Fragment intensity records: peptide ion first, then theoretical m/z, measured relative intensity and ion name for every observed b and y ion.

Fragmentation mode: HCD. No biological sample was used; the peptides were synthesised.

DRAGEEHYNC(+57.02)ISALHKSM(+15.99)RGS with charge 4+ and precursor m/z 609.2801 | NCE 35
106.0499,27% <y1+>
163.0713,1% <y2+>
272.1353,6% <b2+>
277.1236,2% <y5++>
319.1725,5% <y3+>
341.1711,11% <y6++>
398.1726,100% <b7++>
400.1939,4% <b4+>
409.7005,30% <y7++>
466.2079,8% <y4+>
478.2018,3% <b12+++>
479.7043,19% <b8++>
501.7611,4% <y9++>
529.2365,35% <b5+>
536.7258,29% <b9++>
545.2771,14% <y10++>
547.2608,3% <y14+++>
553.2399,38% <y5+>
585.2619,5% <b15+++>
592.9471,5% <y15+++>
601.8192,9% <y11++>
616.7411,41% <b10++>
627.9602,16% <b16+++>
658.2791,73% <b6+>
673.2831,15% <b11++>
681.3348,34% <y6+>
681.8345,11% <y12++>
716.7991,17% <b12++>
738.8560,17% <y13++>
752.3177,18% <b13++>
795.3380,27% <b7+>
808.8597,6% <b14++>
818.3937,12% <y7+>
820.3876,12% <y14++>
931.4778,3% <y8+>
958.4013,3% <b8+>
1089.5470,3% <y10+>

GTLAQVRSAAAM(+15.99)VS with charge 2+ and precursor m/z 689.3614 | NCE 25
159.0764,2% <b2+>
205.1183,17% <y2+>
272.1605,6% <b3+>
343.1976,11% <b4+>
352.1537,18% <y3+>
423.1908,9% <y4+>
442.7511,1% <b9++>
454.2369,1% <y9++>
471.2562,6% <b5+>
478.2696,7% <b10++>
494.2279,4% <y5+>
513.7881,34% <b11++>
553.7848,2% <y11++>
570.3246,6% <b6+>
587.3058,100% <b12++>
610.3268,2% <y12++>
636.8401,25% <b13++>
652.2971,2% <y7+>
726.4257,8% <b7+>
808.3982,13% <y8+>
813.4577,4% <b8+>
884.4948,18% <b9+>
907.4666,11% <y9+>
955.5320,24% <b10+>
1026.5691,29% <b11+>
1035.5251,12% <y10+>
1106.5623,8% <y11+>
1173.6045,28% <b12+>

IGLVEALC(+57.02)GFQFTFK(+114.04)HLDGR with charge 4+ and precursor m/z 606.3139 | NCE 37
171.1128,32% <b2+>
232.1404,100% <y2+>
284.1969,27% <b3+>
347.1674,33% <y3+>
460.2514,39% <y4+>
493.7620,11% <y7++>
544.2858,20% <y8++>
583.3450,22% <b6+>
597.3104,70% <y5+>
617.8200,29% <y9++>
755.3835,17% <y11++>
783.8942,27% <y12++>
839.4482,28% <y6+>
863.9095,41% <y13++>
955.9702,14% <y15++>
986.5167,35% <y7+>
1087.5643,36% <y8+>
1234.6327,37% <y9+>
1362.6913,15% <y10+>

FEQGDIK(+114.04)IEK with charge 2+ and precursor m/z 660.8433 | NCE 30
147.1128,23% <y1+>
276.1554,24% <y2+>
277.1183,76% <b2+>
372.7343,2% <y5++>
389.2395,29% <y3+>
405.1768,15% <b3+>
430.2478,2% <y6++>
458.7585,2% <y7++>
462.1983,2% <b4+>
522.7878,15% <y8++>
577.2253,7% <b5+>
587.3091,5% <y9++>
631.3774,46% <y4+>
690.3093,3% <b6+>
744.4614,28% <y5+>
859.4883,21% <y6+>
916.5098,100% <y7+>
932.4472,4% <b7+>
1044.5684,61% <y8+>
1173.6110,9% <y9+>

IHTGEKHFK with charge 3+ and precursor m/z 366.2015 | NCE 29
147.1128,70% <y1+>
216.1237,41% <y3++>
251.1503,100% <b2+>
294.1812,64% <y2+>
373.2032,16% <y6++>
423.7271,51% <y7++>
431.2401,79% <y3+>
492.2565,55% <y8++>
559.3351,14% <y4+>
745.3992,42% <y6+>
846.4468,15% <y7+>

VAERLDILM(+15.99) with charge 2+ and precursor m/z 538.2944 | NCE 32
166.0532,100% <y1+>
171.1128,4% <b2+>
279.1373,22% <y2+>
342.6874,2% <b6++>
456.2565,5% <b4+>
569.3406,2% <b5+>
684.3675,71% <b6+>
776.4335,1% <y6+>
797.4516,63% <b7+>
905.4761,9% <y7+>
910.5356,54% <b8+>
976.5132,9% <y8+>

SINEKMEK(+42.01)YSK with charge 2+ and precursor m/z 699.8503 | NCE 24
147.1128,8% <y1+>
201.1234,15% <b2+>
234.1448,19% <y2+>
315.1663,10% <b3+>
397.2082,12% <y3+>
444.2089,11% <b4+>
478.2495,3% <y7++>
501.7499,1% <b8++>
542.7708,5% <y8++>
567.3137,13% <y4+>
572.3038,3% <b5+>
583.2816,1% <b9++>
599.7922,100% <y9++>
626.7975,4% <b10++>
656.3343,8% <y10++>
696.3563,16% <y5+>
703.3444,7% <b6+>
827.3968,36% <y6+>
832.3869,8% <b7+>
955.4918,31% <y7+>
1002.4924,10% <b8+>
1084.5343,15% <y8+>
1165.5558,11% <b9+>
1198.5773,29% <y9+>
1252.5878,7% <b10+>

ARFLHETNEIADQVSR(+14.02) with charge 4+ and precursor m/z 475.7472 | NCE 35
189.1346,19% <y1+>
228.1455,3% <b2+>
276.1666,45% <y2+>
313.1821,16% <b5++>
375.2350,40% <y3+>
377.7034,21% <b6++>
428.2272,24% <b7++>
485.2487,65% <b8++>
488.2980,15% <b4+>
503.2936,29% <y4+>
549.7700,100% <b9++>
606.3120,8% <b10++>
618.3206,27% <y5+>
625.3569,28% <b5+>
641.8306,1% <b11++>
689.3577,26% <y6+>
699.3441,1% <b12++>
754.3995,14% <b6+>
855.4471,4% <b7+>
969.4901,5% <b8+>
1098.5327,7% <b9+>

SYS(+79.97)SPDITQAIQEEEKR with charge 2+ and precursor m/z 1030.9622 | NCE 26
175.1190,18% <y1+>
303.2139,7% <y2+>
432.2565,8% <y3+>
561.2991,8% <y4+>
690.3417,19% <y5+>
778.8994,91% <y13++>
818.4003,37% <y6+>
822.4154,100% <y14++>
905.9146,23% <y15++>
931.4843,26% <y7+>
1002.5214,29% <y8+>
1130.5801,19% <y9+>
1231.6277,54% <y10+>
1344.7118,13% <y11+>
1556.7915,12% <y13+>

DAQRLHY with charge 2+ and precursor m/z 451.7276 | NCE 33
182.0812,49% <y1+>
187.0713,16% <b2+>
236.1192,6% <b4++>
315.1299,4% <b3+>
319.1401,46% <y2+>
358.6956,5% <y5++>
361.1906,28% <b6++>
394.2141,27% <y6++>
432.2242,6% <y3+>
471.2310,100% <b4+>
584.3151,82% <b5+>
588.3253,23% <y4+>
716.3839,36% <y5+>
721.3740,43% <b6+>
787.4210,6% <y6+>

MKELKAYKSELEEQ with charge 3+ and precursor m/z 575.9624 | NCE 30
147.0764,100% <y1+>
260.1427,19% <b2+>
276.1190,11% <y2+>
315.6858,1% <b5++>
351.2044,3% <b6++>
389.1853,19% <b3+>
405.1616,1% <y3+>
496.7835,2% <b8++>
502.2694,10% <b4+>
540.2995,3% <b9++>
604.8208,11% <b10++>
612.8090,2% <y10++>
630.3643,9% <b5+>
661.3629,23% <b11++>
669.3510,6% <y11++>
701.4014,7% <b6+>
725.8842,47% <b12++>
733.8723,8% <y12++>
790.4055,45% <b13++>
797.9198,9% <y13++>
862.4153,2% <y7+>
864.4648,7% <b7+>
992.5598,2% <b8+>
1096.5157,2% <y9+>
1208.6344,2% <b10+>

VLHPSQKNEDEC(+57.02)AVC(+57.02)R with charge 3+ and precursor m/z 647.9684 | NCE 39
175.1190,62% <y1+>
335.1496,35% <y2+>
350.2187,100% <b3+>
434.2180,29% <y3+>
505.2551,63% <y4+>
640.7715,20% <y10++>
665.2858,60% <y5+>
748.3168,14% <y12++>
794.3284,93% <y6+>
796.8432,33% <y13++>
909.3553,63% <y7+>
1038.3979,42% <y8+>
1152.4408,83% <y9+>
1280.5358,34% <y10+>